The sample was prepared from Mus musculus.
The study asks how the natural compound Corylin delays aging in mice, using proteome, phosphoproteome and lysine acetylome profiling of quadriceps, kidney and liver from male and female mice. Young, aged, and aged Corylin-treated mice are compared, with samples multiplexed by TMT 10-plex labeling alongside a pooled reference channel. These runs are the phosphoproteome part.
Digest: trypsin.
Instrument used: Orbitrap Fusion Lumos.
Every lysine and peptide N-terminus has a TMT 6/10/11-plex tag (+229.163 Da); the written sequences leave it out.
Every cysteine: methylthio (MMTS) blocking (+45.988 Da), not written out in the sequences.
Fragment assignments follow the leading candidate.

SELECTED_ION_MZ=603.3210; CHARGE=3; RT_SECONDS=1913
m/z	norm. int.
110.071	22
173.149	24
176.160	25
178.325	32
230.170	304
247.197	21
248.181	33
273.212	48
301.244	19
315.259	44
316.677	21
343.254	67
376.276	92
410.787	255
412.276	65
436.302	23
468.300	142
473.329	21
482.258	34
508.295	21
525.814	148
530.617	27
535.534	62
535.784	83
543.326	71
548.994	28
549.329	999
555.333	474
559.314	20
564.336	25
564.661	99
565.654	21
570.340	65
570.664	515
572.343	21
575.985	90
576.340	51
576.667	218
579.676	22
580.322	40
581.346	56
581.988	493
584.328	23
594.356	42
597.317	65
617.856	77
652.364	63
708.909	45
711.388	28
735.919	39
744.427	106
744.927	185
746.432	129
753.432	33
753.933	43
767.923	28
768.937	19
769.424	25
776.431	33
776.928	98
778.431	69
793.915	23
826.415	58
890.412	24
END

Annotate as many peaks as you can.
  230.170 tag ion
  315.259 a1
  343.254 b1
  376.276 y1
  410.787 y3^2
  412.276 b2-H3PO4
  468.300 y4^2
  482.258 a2
  525.814 y5^2
  559.314 b3-H3PO4
  570.664 parent-H3PO4^3
  576.340 y6^2
  581.988 parent-CH4SO^3
  597.317 parent-H2O^3
  890.412 b6-H3PO4

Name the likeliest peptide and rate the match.
LS(+79.97)M(+15.99)TDDSKK
Assignment confidence: fairly high

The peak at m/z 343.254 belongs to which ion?
The peak at m/z 343.254 is the ion b1, which here means the first residue (L), charge 1+.